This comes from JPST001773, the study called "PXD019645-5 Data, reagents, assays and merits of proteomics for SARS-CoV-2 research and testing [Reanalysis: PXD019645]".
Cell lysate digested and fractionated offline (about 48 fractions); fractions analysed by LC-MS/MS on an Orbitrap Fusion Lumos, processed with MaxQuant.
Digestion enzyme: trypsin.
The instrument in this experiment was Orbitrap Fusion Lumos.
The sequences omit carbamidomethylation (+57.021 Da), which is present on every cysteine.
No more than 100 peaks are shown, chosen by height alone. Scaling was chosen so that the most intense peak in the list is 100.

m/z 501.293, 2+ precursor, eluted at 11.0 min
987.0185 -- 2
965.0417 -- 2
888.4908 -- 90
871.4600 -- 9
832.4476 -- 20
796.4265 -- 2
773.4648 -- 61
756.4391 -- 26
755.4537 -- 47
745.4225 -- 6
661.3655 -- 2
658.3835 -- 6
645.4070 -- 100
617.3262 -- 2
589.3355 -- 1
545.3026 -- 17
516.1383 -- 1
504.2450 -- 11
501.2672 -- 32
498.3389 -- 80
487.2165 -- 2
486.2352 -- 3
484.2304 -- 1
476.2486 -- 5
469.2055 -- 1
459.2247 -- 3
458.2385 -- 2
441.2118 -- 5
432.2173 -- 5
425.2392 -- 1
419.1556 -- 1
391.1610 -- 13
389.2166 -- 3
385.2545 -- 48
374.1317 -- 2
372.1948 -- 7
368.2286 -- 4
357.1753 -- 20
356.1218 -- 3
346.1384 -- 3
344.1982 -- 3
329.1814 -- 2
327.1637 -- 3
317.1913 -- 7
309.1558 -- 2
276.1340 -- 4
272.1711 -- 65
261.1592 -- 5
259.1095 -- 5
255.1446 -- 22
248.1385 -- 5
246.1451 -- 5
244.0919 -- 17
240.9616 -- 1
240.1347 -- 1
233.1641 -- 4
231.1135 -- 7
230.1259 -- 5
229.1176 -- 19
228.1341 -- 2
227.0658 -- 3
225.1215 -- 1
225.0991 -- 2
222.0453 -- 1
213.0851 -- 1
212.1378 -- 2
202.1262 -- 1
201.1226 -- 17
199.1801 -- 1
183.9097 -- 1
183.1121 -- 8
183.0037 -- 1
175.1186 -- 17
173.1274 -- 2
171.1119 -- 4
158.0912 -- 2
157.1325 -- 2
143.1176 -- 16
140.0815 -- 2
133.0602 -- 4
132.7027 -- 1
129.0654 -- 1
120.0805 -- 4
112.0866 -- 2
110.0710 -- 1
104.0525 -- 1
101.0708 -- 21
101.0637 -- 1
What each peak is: y1 (175.1186); y2 (272.1711); y3 (385.2545); y4 (498.3389); b2 (171.1119); b4 (389.2166); b5 (504.2450); b6 (617.3262); y1-NH3 (158.0912); y2-NH3 (255.1446); y3-NH3 (368.2286); b5-H2O (486.2352); a2 (143.1176); a5 (476.2486); a6 (589.3355); imm. R-NH3 (112.0866); imm. F (120.0805)
ID: GLFADLLPR, highly likely
PTMs: none
Calculated monoisotopic mass: 1000.5706 Da
Matched intensity: 30%
Backbone bonds with an ion: 6 of 8
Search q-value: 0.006